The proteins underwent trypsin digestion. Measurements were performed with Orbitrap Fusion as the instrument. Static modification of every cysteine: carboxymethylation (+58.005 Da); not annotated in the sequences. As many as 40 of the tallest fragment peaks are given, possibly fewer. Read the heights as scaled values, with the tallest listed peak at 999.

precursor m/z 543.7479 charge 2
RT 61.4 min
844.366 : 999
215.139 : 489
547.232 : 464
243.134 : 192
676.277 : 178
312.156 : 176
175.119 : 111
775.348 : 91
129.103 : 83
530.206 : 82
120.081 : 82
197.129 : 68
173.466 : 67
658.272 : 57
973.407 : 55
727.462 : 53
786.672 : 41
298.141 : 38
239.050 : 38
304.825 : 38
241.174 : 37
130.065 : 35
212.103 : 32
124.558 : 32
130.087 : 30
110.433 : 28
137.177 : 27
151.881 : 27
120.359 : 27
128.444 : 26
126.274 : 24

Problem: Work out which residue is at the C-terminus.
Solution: The residue is arginine (R).

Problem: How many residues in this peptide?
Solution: 9 residues in total.

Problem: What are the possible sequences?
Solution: LES(-h2o)DPVCQR 0.90

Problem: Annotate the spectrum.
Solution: y_7 = 844.366, a_2 = 215.139, b_2 = 243.134, b_3 = 312.156, y_1 = 175.119, y_6 = 775.348, int PV = 197.129, y_8 = 973.407

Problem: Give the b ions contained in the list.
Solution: b2 and b3.